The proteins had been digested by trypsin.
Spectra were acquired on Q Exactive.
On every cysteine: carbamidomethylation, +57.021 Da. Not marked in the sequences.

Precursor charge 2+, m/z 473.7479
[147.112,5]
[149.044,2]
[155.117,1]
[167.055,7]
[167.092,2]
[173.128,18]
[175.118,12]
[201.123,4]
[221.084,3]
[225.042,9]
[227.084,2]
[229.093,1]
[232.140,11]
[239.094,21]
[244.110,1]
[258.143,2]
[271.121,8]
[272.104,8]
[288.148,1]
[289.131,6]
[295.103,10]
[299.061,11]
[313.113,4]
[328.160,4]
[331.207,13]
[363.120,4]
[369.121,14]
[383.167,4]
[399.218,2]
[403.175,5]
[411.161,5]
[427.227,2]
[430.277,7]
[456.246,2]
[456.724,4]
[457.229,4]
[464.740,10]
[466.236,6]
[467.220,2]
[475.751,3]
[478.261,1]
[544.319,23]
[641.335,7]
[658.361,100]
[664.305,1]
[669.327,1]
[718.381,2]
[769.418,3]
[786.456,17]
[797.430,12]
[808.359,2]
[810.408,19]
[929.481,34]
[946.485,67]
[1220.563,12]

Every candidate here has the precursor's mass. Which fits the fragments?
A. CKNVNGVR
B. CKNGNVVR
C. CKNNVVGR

CKNNVVGR, listed as C. For the b and y ions, the match counts are 7 for A, 6 for B and 9 for C.

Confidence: 0.99
Marked peaks: 658.36 (y6) | 946.49 (prec) | 544.32 (y5) | 786.46 (y7) | 331.21 (y3) | 175.12 (y1) | 232.14 (y2) | 464.74 (prec-H2O++) | 272.10 (b2-NH3) | 271.12 (b2-H2O) | 430.28 (y4) | 641.34 (y6-NH3) | 289.13 (b2) | 403.18 (b3) | 328.16 (int NNV) | 427.23 (int NNVV) | 229.09 (int NN)